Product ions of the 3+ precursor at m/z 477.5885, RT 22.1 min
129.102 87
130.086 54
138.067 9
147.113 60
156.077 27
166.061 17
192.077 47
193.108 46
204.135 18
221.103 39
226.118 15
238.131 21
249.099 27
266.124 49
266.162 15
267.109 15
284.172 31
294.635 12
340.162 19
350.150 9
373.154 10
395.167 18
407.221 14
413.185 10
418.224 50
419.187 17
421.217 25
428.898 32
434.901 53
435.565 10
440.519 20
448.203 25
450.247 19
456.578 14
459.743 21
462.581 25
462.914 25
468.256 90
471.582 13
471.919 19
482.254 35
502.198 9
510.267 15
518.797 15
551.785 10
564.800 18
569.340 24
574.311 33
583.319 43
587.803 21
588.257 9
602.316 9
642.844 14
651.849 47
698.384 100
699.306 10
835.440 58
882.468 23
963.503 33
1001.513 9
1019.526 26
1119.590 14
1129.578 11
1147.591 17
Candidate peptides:
#1 (+57.02)-AHELIRADPSHK - more likely than not, 70%
#2 AH(+57.02)ELIRADPSHK - less likely, 10%
#3 anything else - less likely, 20%
These differ only in where the modification sits.
Matched peaks (top candidate): 129.102 y1-H2O, 130.086 y1-NH3, 147.113 y1, 226.118 y4-NH3²⁺, 238.131 a2, 266.124 b2, 266.162 y2-H2O, 284.172 y2, 395.167 b3, 434.901 y11³⁺, 450.247 y4-H2O, 468.256 y4, 471.582 precursor-H2O³⁺, 471.919 precursor-H2O³⁺ isotope, 482.254 b8²⁺, 518.797 y9²⁺, 574.311 y10-H2O²⁺, 583.319 y10²⁺, 642.844 y11-H2O²⁺, 651.849 y11²⁺, 963.503 b8, 1119.590 a10, 1129.578 b10-H2O, 1147.591 b10

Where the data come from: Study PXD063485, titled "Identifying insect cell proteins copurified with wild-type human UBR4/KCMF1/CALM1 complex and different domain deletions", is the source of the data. Taxon: Trichoplusia ni. Experimental condition: strain: High Five cells; material: purified recombinant human UBR4/KCMF1/CALM1 complex with copurified insect proteins; extract: HisTrap affinity and size-exclusion purification. Digestion was done with trypsin. Recorded with HCD fragmentation (instrument: Orbitrap Exploris 480).